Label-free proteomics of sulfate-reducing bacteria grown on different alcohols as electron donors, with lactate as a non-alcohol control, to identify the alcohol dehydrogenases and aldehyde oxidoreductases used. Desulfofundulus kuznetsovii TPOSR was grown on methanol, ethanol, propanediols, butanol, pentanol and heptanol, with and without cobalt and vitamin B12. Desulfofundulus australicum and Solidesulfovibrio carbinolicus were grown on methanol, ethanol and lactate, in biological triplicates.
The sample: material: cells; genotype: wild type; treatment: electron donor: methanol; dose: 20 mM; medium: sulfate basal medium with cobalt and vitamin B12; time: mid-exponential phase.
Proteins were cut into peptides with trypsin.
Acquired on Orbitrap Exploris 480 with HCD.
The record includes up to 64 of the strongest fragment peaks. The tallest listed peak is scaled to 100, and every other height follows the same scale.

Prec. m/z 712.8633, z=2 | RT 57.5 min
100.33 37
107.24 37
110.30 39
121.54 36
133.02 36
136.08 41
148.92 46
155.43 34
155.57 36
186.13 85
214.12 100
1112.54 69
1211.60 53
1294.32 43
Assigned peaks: 1112.54 -> y10 | 1211.60 -> y11 | 214.12 -> b2 | 186.13 -> a2
Rank 1: NVVTSAEFEAMVK - toss-up
Observed mass: 1423.712 Da